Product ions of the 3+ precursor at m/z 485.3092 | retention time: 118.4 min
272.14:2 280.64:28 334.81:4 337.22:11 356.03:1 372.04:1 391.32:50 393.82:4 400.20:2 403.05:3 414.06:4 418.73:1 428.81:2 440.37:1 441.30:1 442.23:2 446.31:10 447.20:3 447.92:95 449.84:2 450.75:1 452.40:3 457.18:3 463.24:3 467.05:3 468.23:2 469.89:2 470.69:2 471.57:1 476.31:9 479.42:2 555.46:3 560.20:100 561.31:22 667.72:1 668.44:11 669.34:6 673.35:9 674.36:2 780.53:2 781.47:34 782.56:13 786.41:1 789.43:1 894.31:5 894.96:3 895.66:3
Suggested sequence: (+229.16)-VLILIIPQC(+57.02)R (secure, 99%)
Modifications: a TMT 6/10/11-plex tag on the N-terminus and carbamidomethylation on C9 | Precursor error: +0.3 ppm | Intensity explained: 86% | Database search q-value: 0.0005 | From protein: Alcohol dehydrogenase 6A (class V) (Adh6a, E9Q5Z6) | Location: 90-99 | Organism: Mus musculus | Residues whose order the peaks leave open: V1-I3, Q8-R10
Peaks accounted for:
  280.64 y4²⁺
  337.22 y5²⁺
  391.32 b5²⁺
  393.82 y6²⁺
  446.31 y3-NH3
  447.20 y3-NH3+i
  447.92 b6²⁺
  463.24 y3
  479.42 p-H2O³⁺
  555.46 b3
  560.20 y4
  561.31 y4+i
  668.44 b4
  669.34 b4+i
  673.35 y5
  674.36 y5+i
  781.47 b5
  782.56 b5+i

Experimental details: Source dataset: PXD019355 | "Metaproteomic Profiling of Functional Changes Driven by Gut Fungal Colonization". Sample from Mus musculus. Recorded for this sample: material: jejunal tissue. The proteins had been digested by trypsin. For these measurements the instrument was Orbitrap Fusion Lumos and fragmentation was done by CID. The fragment scans are low resolution (about ±0.5 m/z).